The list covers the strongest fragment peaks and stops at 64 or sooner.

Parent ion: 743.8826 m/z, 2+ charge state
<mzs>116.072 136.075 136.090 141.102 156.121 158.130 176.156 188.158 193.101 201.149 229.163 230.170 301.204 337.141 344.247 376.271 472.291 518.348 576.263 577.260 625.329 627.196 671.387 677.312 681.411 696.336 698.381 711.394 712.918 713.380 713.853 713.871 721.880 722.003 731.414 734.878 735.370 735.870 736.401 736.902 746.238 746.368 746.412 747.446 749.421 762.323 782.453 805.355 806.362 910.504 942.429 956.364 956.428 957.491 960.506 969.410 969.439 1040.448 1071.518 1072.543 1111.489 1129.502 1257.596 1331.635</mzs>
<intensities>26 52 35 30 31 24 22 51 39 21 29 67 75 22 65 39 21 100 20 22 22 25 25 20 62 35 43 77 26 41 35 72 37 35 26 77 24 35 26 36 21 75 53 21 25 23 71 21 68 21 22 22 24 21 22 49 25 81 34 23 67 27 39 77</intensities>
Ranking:
1. (tmt)-ADC(cam)ETYAAK(tmt), very high
Precursor error: -2.2 ppm
Source protein: transketolase (HaLaN_17110, A0A699ZBN7)
Residues: 360-368
Assignments: 376.271 [y1] | 518.348 [y3] | 681.411 [y4] | 782.453 [y5] | 1071.518 [y7] | 301.204 [b1] | 576.263 [b3] | 806.362 [b5] | 969.410 [b6] | 1040.448 [b7] | 1111.489 [b8] | 734.878 [precursor-H2O^2] | 735.370 [precursor-NH3^2] | 136.075 [immonium Y] | 230.170 [intact tag] | 735.870 [precursor-NH3^2 13C]

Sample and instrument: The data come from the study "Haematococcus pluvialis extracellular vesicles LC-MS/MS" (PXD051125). Recorded for this sample: organism: Haematococcus pluvialis; material: extracellular vesicles from culture medium; treatment: high light (350 µmol/m2/s) and sodium acetate (45 mM) stress; extract: exosome protein extraction kit, tryptic peptides; method: TMT labelling, HPLC fractionation, LC-MS/MS. Digestion was done with trypsin.